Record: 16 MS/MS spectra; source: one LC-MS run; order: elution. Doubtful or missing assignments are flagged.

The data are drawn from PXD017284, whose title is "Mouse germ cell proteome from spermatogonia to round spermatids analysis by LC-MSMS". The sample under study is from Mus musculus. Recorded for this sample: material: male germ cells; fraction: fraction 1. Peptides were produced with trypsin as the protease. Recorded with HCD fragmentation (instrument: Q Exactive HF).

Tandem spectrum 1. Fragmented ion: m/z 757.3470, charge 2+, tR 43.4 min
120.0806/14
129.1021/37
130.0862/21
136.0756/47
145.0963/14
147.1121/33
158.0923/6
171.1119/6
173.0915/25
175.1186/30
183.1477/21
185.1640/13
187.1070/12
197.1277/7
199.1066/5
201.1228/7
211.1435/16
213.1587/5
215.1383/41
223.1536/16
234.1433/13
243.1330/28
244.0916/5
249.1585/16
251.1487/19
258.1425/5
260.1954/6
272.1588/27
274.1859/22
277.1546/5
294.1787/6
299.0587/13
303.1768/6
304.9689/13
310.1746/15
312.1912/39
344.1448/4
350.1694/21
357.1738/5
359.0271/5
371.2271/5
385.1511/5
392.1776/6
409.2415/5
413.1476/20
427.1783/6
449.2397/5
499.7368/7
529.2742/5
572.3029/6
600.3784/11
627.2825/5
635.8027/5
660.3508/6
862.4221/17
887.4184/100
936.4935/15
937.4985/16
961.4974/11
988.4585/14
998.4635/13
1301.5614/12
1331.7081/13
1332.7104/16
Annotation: 175.1186 y1 +R | 303.1768 y2 +Q | 529.2742 y4 +PE | 887.4184 y8 | 988.4585 y9 +T | 413.1476 b4 | 627.2825 b6 +LT | 158.0923 y1-NH3 | 385.1511 a4
Possible identities: {"C(pyrocam)TAPLTPSSSPEQR": "long shot"}
Precursor neutral mass: 1512.679 Da

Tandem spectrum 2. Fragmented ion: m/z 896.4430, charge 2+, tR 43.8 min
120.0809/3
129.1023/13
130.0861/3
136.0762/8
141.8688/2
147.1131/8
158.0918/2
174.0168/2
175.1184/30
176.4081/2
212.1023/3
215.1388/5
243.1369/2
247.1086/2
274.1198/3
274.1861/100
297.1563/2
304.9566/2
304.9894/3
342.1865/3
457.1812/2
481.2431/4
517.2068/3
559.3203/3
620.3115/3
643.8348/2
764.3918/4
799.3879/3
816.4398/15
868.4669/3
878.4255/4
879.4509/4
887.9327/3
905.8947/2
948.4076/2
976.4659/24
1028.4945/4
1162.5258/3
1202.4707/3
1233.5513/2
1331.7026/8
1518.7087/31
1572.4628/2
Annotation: 175.1184 y1 +R | 274.1861 y2 +V | 559.3203 y5 +GID | 1028.4945 y9 | 764.3918 b6 | 976.4659 b8 +PN(deam) | 1233.5513 b10 +QE | 1518.7087 b13 +GID | 158.0918 y1-NH3 | 799.3879 y7-NH3 | 247.1086 b2-H2O | 887.9327 precursor-NH3^2+ | 215.1388 TL internal | 136.0762 imm. Y
Possible identities: {"YTLETRPN(deam)QEGIDVR": "likely"}
Precursor neutral mass: 1790.871 Da

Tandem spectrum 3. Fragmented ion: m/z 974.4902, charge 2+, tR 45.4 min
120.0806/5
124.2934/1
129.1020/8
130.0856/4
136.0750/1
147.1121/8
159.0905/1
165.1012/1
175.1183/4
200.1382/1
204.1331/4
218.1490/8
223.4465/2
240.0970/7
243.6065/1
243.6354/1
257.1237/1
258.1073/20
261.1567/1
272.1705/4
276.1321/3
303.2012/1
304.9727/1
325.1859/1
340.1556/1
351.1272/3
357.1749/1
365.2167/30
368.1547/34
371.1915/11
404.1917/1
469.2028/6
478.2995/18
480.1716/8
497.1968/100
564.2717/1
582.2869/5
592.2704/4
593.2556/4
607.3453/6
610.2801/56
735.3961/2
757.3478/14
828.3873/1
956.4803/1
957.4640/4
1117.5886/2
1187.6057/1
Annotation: 147.1121 y1 +K | 204.1331 y2 +G | 303.2012 y3 +V | 276.1321 b2 +FQ | 404.1917 b3 +Q | 129.1020 y1-H2O | 130.0856 y1-NH3 | 120.0806 imm. F
Possible identities: {"FQQDQLVKEDNIDAVGK picked at isotope +1": "likely", "REAAANTNRPSPGGHERK": "long shot"}
More than one peptide fits the precursor and some of the fragments.
Precursor neutral mass: 1946.966 Da (M+1 peak)

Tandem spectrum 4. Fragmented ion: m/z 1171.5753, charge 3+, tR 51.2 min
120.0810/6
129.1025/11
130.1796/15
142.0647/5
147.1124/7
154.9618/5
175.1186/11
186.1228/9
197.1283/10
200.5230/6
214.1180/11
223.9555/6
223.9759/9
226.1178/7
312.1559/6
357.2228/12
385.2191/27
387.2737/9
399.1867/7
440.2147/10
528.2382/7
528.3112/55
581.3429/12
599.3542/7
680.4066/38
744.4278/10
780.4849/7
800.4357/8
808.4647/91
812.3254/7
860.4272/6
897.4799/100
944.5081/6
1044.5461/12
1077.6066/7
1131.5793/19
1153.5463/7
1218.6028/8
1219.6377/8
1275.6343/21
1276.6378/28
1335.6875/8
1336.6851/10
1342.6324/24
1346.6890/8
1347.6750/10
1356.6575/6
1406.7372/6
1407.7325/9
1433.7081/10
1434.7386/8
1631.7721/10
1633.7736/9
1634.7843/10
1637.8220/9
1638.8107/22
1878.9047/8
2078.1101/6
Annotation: 147.1124 y1 +K | 528.3112 y5 | 599.3542 y6 +A | 800.4357 y9 +GGS | 897.4799 y10 +P | 1044.5461 y11 +F | 1131.5793 y12 +S | 1218.6028 y13 +S | 1275.6343 y14 +G | 1346.6890 y15 +A | 1433.7081 y16 +S | 385.2191 b3 +REV | 581.3429 b5 +PV | 680.4066 b6 +V | 808.4647 b7 +Q | 1077.6066 b10 +PTA | 1335.6875 b12 +EE | 1406.7372 b13 +A | 1637.8220 b16 +GSS | 129.1025 y1-H2O | 1342.6324 y29-H2O^2+ | 357.2228 a3 | 197.1283 VP internal | 226.1178 QP internal | 312.1559 PVD internal | 399.1867 PTAE internal | 440.2147 PVDQ internal | 120.0810 imm. F | 1276.6378 y14 13C | 1336.6851 b12 13C | 1407.7325 b13 13C
Possible identities: {"REVPVVQPTAEEAGSSPVDQSAGSSFPGGSAPQGVK picked at isotope +3": "near certain"}
Mods: none
Share of listed intensity explained: 72%
Backbone bonds with an ion: 19 of 35
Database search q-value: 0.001
Precursor neutral mass: 3511.704 Da (M+3 peak)

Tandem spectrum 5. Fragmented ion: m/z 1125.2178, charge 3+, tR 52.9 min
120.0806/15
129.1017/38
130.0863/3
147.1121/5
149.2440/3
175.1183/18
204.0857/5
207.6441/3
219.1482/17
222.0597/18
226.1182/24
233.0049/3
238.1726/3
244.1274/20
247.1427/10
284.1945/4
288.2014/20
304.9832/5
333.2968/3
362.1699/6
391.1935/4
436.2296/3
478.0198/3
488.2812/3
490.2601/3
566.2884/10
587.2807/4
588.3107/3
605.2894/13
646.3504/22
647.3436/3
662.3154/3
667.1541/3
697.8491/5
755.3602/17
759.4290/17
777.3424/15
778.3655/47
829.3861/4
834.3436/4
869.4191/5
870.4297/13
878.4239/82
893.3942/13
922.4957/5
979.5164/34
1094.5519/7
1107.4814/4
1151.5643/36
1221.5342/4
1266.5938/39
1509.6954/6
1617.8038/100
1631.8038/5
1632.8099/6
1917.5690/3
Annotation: none
Possible identities: no confident match
Precursor neutral mass: 3372.632 Da

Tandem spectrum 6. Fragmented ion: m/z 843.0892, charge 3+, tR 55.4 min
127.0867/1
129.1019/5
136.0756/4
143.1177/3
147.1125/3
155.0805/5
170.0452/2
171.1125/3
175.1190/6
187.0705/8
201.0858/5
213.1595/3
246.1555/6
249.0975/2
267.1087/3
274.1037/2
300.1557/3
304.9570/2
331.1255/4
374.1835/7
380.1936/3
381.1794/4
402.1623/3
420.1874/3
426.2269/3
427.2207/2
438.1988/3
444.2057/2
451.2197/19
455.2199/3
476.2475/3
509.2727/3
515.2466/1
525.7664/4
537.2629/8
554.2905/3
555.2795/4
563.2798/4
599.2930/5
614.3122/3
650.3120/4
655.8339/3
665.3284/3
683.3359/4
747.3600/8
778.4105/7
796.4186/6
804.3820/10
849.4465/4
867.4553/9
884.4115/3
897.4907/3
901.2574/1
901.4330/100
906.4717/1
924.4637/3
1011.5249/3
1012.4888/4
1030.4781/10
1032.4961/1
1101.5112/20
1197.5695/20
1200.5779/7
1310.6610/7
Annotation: 147.1125 y1 +K | 187.0705 b2 +GE | 274.1037 b3 +S | 444.2057 b5 +LG | 476.2475 b9^2+ | 129.1019 y1-H2O
Possible identities: {"GESLGIKHEEAPGHRPTTNPNASK": "long shot"}
Precursor neutral mass: 2526.246 Da

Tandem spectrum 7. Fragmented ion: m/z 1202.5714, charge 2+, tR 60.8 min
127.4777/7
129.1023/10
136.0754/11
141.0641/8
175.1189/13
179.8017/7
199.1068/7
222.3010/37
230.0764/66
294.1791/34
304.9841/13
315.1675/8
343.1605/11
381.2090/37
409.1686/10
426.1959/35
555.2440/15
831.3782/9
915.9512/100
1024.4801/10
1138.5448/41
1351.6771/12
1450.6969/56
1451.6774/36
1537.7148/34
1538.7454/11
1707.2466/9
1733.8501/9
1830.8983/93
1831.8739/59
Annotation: 175.1189 y1 +R | 1024.4801 y9 | 1450.6969 y13 | 1733.8501 y16 +PVS | 1830.8983 y17 +P | 915.9512 y17^2+ | 230.0764 b2 +DN | 343.1605 b3 +L | 426.1959 b4-H2O | 555.2440 b5-H2O | 315.1675 a3 | 199.1068 PT internal | 294.1791 PPV internal | 381.2090 PPVS internal | 136.0754 imm. Y
Possible identities: {"DNLTEPPVSPTVESAAVTC(cam)PYR picked at isotope +1": "very likely"}
Mods: carbamidomethylation on C19
Share of listed intensity explained: 63%
Backbone bonds with an ion: 7 of 21
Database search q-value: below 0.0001
Precursor neutral mass: 2403.128 Da (M+1 peak)

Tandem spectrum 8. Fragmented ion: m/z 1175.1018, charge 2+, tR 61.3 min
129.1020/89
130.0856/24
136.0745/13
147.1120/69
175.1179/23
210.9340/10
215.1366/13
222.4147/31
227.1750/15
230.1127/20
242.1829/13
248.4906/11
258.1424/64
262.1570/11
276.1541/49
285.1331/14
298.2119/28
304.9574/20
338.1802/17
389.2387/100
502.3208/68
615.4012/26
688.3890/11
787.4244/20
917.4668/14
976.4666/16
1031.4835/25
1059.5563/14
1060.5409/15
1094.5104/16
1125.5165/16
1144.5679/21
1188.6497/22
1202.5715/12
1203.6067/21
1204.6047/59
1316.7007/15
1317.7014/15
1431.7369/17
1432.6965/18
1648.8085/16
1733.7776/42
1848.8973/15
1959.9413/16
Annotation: 147.1120 y1 +K | 276.1541 y2 +E | 389.2387 y3 +L | 502.3208 y4 +I | 615.4012 y5 +I | 1059.5563 y11 | 1203.6067 y13 +GS | 1316.7007 y14 +L | 1431.7369 y15 +D | 242.1829 b2 +KL | 787.4244 b8 | 1031.4835 b10 +ED | 1144.5679 b11 +L | 129.1020 y1-H2O | 130.0856 y1-NH3 | 258.1424 y2-H2O | 227.1750 II internal | 1204.6047 y13 13C | 1317.7014 y14 13C
Possible identities: {"KLNSGSLSEDLGSAGGSGDIILEK picked at isotope +2": "very likely"}
Mods: none
Share of listed intensity explained: 62%
Backbone bonds with an ion: 11 of 23
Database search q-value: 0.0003
Precursor neutral mass: 2348.189 Da (M+2 peak)

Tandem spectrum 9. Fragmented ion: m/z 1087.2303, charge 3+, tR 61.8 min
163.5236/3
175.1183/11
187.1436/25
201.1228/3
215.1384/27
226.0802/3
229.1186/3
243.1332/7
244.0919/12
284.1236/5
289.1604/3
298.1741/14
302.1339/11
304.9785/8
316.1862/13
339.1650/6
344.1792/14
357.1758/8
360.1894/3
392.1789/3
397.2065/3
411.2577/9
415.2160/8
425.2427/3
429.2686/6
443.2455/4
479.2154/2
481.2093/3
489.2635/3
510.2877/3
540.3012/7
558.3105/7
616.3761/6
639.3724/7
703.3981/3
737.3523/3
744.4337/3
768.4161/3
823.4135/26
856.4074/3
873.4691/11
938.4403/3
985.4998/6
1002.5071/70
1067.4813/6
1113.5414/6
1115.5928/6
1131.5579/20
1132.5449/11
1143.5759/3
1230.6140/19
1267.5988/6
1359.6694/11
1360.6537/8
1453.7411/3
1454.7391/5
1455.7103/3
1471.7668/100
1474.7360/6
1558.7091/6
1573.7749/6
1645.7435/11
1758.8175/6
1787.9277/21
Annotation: none
Possible identities: no peptide assigned
Precursor neutral mass: 3258.669 Da

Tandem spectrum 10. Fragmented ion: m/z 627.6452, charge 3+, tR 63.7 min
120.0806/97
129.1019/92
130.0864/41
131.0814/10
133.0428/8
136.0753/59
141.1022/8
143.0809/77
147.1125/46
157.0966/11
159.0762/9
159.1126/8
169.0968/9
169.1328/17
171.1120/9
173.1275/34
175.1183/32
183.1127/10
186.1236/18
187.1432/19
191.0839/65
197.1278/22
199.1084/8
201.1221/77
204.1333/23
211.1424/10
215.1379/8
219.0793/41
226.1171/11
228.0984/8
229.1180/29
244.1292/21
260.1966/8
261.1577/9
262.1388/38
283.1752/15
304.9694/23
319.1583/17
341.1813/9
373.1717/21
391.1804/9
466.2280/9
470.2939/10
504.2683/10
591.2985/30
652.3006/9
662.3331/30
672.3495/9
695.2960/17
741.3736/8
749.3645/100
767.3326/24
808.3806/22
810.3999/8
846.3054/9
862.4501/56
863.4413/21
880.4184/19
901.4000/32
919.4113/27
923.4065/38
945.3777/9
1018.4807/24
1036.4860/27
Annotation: 147.1125 y1 +K | 262.1388 y2 +D | 391.1804 y3 +E | 504.2683 y4 +L | 591.2985 y5 +S | 662.3331 y6 +A | 749.3645 y7 +S | 862.4501 y8 +I | 244.1292 b2 +KD | 470.2939 b4 +LL | 672.3495 b6 +SD | 919.4113 b8 +C(cam)S | 1018.4807 b9 +V | 129.1019 y1-H2O | 130.0864 y1-NH3 | 373.1717 y3-H2O | 810.3999 y15-NH3^2+ | 226.1171 b2-H2O | 901.4000 b8-H2O | 133.0428 imm. C(cam)
Possible identities: {"KDLLSDC(cam)SVISASLEDK picked at isotope +1": "near certain"}
Mods: carbamidomethylation on C7
Share of listed intensity explained: 38%
Backbone bonds with an ion: 12 of 16
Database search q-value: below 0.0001
Precursor neutral mass: 1879.914 Da (M+1 peak)

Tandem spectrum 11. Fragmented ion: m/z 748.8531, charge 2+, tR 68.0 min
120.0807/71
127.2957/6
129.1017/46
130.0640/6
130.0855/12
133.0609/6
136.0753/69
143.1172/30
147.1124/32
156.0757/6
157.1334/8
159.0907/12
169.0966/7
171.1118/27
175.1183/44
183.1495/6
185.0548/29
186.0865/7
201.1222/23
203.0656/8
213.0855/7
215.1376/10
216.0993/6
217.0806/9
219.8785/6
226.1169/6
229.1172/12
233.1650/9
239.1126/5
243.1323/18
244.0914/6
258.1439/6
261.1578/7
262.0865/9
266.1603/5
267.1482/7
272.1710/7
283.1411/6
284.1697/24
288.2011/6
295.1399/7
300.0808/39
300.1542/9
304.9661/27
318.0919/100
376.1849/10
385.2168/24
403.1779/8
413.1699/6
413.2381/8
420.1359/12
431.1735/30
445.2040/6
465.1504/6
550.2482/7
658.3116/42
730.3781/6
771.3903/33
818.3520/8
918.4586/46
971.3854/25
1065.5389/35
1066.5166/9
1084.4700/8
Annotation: 147.1124 y1 +K | 284.1697 y2 +H | 385.2168 y3 +T | 658.3116 y6 +GTD | 771.3903 y7 +L | 918.4586 y8 +F | 1065.5389 y9 +F | 203.0656 b2 +DS | 318.0919 b3 +D | 431.1735 b4 +L | 129.1017 y1-H2O | 130.0855 y1-NH3 | 266.1603 y2-H2O | 267.1482 y2-NH3 | 185.0548 b2-H2O | 300.0808 b3-H2O | 413.1699 b4-H2O | 403.1779 a4 | 143.1172 LG-CO internal | 171.1118 LG internal | 201.1222 DL-CO internal | 217.0806 TD internal | 229.1172 DL internal | 233.1650 LF-CO internal | 239.1126 TH internal | 261.1578 LF internal | 295.1399 FF internal | 376.1849 DLF internal | 120.0807 imm. F
Possible identities: {"DSDLFFLGTDTHK picked at isotope +1": "near certain"}
Mods: none
Share of listed intensity explained: 65%
Backbone bonds with an ion: 9 of 12
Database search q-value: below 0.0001
Precursor neutral mass: 1495.692 Da (M+1 peak)

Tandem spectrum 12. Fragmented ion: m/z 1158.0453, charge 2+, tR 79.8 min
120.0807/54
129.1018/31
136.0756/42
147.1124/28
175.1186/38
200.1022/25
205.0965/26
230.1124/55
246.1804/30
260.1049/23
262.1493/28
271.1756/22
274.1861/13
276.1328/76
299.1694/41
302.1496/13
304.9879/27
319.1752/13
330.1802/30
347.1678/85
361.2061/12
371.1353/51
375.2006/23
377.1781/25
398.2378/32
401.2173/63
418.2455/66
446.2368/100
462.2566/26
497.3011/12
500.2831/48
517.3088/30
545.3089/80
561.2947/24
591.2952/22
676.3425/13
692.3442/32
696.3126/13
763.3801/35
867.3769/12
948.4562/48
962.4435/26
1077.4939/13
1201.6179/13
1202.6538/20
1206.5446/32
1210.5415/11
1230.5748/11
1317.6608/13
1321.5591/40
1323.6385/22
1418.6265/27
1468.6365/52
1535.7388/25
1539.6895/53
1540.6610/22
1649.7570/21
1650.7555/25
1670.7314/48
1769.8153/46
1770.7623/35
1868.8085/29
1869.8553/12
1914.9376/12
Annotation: 147.1124 y1 +K | 246.1804 y2 +V | 361.2061 y3 +D | 462.2566 y4 +T | 591.2952 y5 +E | 692.3442 y6 +T | 763.3801 y7 +A | 948.4562 y9 +GQ | 1077.4939 y10 +E | 1206.5446 y11 +E | 1321.5591 y12 +D | 1468.6365 y13 +F | 1539.6895 y14 +A | 1670.7314 y15 +M | 205.0965 b2 +FG | 276.1328 b3 +A | 347.1678 b4 +A | 446.2368 b5 +V | 545.3089 b6 +V | 129.1018 y1-H2O | 319.1752 a4 | 418.2455 a5 | 517.3088 a6 | 200.1022 QA internal | 299.1694 GAAV internal | 302.1496 VMA internal | 401.2173 VVMA internal | 120.0807 imm. F
Possible identities: {"FGAAVVVMAFDEEGQATETDVK picked at isotope +1": "near certain"}
Mods: none
Share of listed intensity explained: 57%
Backbone bonds with an ion: 19 of 21
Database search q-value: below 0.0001
Precursor neutral mass: 2314.076 Da (M+1 peak)

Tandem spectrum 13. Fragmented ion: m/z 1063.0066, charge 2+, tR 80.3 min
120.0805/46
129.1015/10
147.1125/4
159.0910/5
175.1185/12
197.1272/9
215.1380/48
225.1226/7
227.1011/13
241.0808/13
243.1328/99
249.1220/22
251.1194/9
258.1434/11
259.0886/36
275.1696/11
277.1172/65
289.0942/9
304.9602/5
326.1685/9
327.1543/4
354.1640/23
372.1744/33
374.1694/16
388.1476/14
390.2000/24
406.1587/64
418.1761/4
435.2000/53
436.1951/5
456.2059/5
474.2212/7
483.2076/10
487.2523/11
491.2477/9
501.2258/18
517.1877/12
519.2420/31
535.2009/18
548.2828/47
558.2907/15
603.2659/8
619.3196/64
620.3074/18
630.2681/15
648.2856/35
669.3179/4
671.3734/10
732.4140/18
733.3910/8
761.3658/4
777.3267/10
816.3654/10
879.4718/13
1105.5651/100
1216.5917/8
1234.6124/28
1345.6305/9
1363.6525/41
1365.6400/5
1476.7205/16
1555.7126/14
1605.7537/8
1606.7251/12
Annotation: 147.1125 y1 +K | 275.1696 y2 +Q | 435.2000 y3 +C(cam) | 548.2828 y4 +L | 619.3196 y5 +A | 879.4718 y7 +FI | 1105.5651 y9 +PE | 1234.6124 y10 +E | 1363.6525 y11 +E | 1476.7205 y12 +I | 243.1328 b2 +LE | 390.2000 b3 +F | 519.2420 b4 +E | 648.2856 b5 +E | 761.3658 b6 +I | 129.1015 y1-H2O | 258.1434 y2-NH3 | 418.1761 y3-NH3 | 1216.5917 y10-H2O | 1345.6305 y11-H2O | 225.1226 b2-H2O | 630.2681 b5-H2O | 215.1380 a2 | 491.2477 a4 | 227.1011 EP internal | 241.0808 EE-H2O internal | 249.1220 EF-CO internal | 259.0886 EE internal | 277.1172 EF internal | 289.0942 C(cam)Q internal | 354.1640 EEI-H2O internal | 372.1744 EEI internal | 374.1694 PEF internal | 388.1476 EFE-H2O internal | 406.1587 EFE internal | 487.2523 PEFI internal | 535.2009 EFEE internal | 558.2907 PEFIA internal | 671.3734 PEFIAL internal | 120.0805 imm. F
Possible identities: {"LEFEEIEEPEFIALC(cam)QK picked at isotope +1": "near certain"}
Mods: carbamidomethylation on C15
Share of listed intensity explained: 83%
Backbone bonds with an ion: 13 of 16
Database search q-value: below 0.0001
Precursor neutral mass: 2123.999 Da (M+1 peak)

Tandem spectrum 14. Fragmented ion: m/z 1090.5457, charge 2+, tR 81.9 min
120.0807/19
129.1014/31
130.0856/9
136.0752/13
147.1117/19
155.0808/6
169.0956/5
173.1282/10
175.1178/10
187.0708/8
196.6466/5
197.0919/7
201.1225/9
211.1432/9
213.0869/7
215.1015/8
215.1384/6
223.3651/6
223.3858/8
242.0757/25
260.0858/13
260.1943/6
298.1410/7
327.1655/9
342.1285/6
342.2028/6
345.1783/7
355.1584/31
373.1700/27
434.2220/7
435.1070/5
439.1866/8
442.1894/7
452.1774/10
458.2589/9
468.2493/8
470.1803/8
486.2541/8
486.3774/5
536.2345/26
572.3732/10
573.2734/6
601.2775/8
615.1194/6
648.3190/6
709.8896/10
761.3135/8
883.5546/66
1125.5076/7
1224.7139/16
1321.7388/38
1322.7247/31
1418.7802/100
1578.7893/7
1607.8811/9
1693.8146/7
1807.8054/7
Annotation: 147.1117 y1 +K | 260.1943 y2 +L | 572.3732 y5 +AQL | 883.5546 y8 +PTI | 1321.7388 y12 | 1418.7802 y13 +P | 709.8896 y13^2+ | 1578.7893 y14 +C(cam) | 1693.8146 y15 +D | 260.0858 b3 +N(deam)GS | 373.1700 b4 +L | 486.2541 b5 +L | 601.2775 b6 +D | 761.3135 b7 +C(cam) | 129.1014 y1-H2O | 130.0856 y1-NH3 | 242.0757 b3-H2O | 355.1584 b4-H2O | 468.2493 b5-H2O | 458.2589 a5 | 173.1282 SL-CO internal | 201.1225 SL internal | 213.0869 DP internal | 215.1384 TI internal | 342.1285 PED internal | 342.2028 LLD internal | 536.2345 PPPED internal
Possible identities: {"N(deam)GSLLDC(cam)PPPEDPTIAQLLK picked at isotope +1": "very likely"}
Mods: deamidation on N1 and carbamidomethylation on C7
Share of listed intensity explained: 66%
Backbone bonds with an ion: 10 of 19
Precursor neutral mass: 2179.077 Da (M+1 peak)

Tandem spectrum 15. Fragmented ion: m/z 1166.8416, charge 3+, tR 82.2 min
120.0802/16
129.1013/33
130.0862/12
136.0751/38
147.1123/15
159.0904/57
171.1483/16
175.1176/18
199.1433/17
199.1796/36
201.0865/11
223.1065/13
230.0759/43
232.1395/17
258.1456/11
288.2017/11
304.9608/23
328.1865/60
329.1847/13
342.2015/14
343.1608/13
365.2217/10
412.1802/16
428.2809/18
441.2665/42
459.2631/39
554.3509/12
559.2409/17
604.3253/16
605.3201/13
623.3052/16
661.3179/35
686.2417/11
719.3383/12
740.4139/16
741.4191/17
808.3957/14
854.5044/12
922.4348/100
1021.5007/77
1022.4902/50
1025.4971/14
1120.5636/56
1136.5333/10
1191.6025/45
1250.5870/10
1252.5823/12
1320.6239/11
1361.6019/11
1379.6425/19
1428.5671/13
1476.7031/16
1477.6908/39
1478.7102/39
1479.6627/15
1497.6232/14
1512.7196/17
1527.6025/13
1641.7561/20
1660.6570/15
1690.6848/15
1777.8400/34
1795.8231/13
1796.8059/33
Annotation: 175.1176 y1 +R | 232.1395 y2 +G | 459.2631 y4 +VQ | 661.3179 y6 +SD | 808.3957 y7 +F | 922.4348 y8 +N | 1021.5007 y9 +V | 1120.5636 y10 +V | 1191.6025 y11 +A | 1320.6239 y12 +E | 1497.6232 b13 | 1660.6570 b14 +Y | 223.1065 a2 | 343.1608 DIN internal | 120.0802 imm. F | 136.0751 imm. Y | 159.0904 imm. W
Possible identities: {"SYN(deam)GSYHTDINMLYWSDEEAVVNFSDVQGR picked at isotope +1": "likely", "SYNGSYHTDIN(deam)MLYWSDEEAVVNFSDVQGR picked at isotope +1": "long shot"}
Precursor neutral mass: 3497.503 Da (M+1 peak)

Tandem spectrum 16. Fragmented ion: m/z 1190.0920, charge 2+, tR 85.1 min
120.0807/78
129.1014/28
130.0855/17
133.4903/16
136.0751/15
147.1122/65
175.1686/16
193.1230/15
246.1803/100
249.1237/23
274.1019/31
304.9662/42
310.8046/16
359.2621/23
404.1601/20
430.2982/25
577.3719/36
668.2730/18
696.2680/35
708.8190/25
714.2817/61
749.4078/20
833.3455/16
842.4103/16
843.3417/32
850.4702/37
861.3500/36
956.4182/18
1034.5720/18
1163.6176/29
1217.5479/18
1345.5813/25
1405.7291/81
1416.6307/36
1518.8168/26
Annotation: 147.1122 y1 +K | 246.1803 y2 +V | 359.2621 y3 +L | 430.2982 y4 +A | 577.3719 y5 +F | 749.4078 y7 +GD | 850.4702 y8 +T | 1034.5720 y10 +AI | 1163.6176 y11 +E | 1405.7291 y13 +LE | 1518.8168 y14 +I | 714.2817 b6 | 861.3500 b7 +F | 1345.5813 b11 | 1416.6307 b12 +A | 708.8190 b12^2+ | 129.1014 y1-H2O | 130.0855 y1-NH3 | 696.2680 b6-H2O | 843.3417 b7-H2O | 956.4182 b8-H2O | 249.1237 a2 | 833.3455 a7 | 274.1019 TGD internal | 120.0807 imm. F
Possible identities: {"EFN(deam)GQHFILEEAITGDFALVK": "very likely"}
Mods: deamidation on N3
Share of listed intensity explained: 83%
Backbone bonds with an ion: 13 of 20
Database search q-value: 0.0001
Precursor neutral mass: 2378.169 Da